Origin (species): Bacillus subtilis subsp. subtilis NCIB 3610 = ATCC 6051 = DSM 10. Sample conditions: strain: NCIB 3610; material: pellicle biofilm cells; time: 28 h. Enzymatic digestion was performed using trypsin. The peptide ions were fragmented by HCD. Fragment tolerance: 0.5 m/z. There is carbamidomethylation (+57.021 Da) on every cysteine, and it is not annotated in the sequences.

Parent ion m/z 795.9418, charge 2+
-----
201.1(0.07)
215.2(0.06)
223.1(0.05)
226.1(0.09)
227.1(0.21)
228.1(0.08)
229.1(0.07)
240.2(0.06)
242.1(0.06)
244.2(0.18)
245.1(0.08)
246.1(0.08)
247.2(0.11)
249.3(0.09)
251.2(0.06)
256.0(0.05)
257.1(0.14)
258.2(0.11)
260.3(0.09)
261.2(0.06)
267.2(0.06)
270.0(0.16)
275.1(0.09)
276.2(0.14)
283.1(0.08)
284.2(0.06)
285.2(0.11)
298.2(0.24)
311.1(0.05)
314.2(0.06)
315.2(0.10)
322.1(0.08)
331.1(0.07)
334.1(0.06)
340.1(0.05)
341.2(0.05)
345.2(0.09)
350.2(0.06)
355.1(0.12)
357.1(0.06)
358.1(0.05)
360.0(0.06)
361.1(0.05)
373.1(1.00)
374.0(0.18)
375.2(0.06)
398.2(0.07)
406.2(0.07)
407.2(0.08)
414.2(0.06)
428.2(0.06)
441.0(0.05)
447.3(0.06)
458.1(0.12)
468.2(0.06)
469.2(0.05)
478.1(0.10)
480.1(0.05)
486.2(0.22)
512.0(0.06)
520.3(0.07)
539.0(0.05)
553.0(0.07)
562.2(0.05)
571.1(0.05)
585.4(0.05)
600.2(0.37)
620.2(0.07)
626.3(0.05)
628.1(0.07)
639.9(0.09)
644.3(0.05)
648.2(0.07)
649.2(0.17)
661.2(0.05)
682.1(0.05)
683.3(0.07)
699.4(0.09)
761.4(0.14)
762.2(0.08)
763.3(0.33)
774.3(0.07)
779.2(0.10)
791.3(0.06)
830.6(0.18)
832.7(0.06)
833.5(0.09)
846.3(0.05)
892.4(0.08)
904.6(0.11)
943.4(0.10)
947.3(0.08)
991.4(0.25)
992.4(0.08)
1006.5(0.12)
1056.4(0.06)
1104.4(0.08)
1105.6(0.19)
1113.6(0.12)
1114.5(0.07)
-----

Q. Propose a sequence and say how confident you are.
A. {"KWYGLIMNVLPEK": "99%"}

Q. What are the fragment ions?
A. y2 (276.2), y3 (373.1), y4 (486.2), y5 (585.4), y6 (699.4), y7 (830.6), y8 (943.4), y10 (1113.6), b2 (315.2), b3 (478.1), b6 (761.4), b7 (892.4), b8 (1006.5), b9 (1105.6), y3-H2O (355.1), b2-NH3 (298.2), y3 isotope (374.0), b6 isotope (762.2), y10 isotope (1114.5)